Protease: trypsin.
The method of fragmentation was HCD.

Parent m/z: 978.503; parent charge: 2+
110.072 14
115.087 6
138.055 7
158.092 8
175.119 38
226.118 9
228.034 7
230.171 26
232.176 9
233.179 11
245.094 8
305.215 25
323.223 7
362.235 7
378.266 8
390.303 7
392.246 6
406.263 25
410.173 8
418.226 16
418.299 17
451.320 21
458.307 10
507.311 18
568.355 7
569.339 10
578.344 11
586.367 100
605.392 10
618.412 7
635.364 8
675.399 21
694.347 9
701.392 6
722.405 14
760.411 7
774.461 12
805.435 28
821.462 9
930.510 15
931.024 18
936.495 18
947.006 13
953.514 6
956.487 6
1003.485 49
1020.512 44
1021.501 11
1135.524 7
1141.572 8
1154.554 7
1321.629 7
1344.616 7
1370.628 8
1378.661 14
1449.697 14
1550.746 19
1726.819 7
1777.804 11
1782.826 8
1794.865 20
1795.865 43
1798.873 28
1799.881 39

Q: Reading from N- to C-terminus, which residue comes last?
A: Arginine, written R.

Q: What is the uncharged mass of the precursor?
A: 1954.991 Da, where the mass equals 2 times (m/z − 1.00728).

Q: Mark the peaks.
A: 175.119: y1 +R, 458.307: y4 +LGL, 586.367: y5 +Q, 701.392: y6 +D, 1020.512: y8 +W[+31.9898]T, 1135.524: y9 +D, 1321.629: y11 +SV, 1378.661: y12 +G, 1449.697: y13 +A, 1550.746: y14 +T, 406.263: b1 +[+304.2071]-T, 507.311: b2 +T, 578.344: b3 +A, 635.364: b4 +G, 722.405: b5 +S, 821.462: b6 +V, 936.495: b7 +D, 1154.554: b8 +W[+31.9898], 1370.628: b10 +TD, 158.092: y1-NH3, 569.339: y5-NH3, 1003.485: y8-NH3, 378.266: a1, 305.215: whole tag

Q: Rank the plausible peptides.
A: [+304.2071]-TTAGSVDW[+31.9898]TDQLGLR
ID confidence: probable, 90%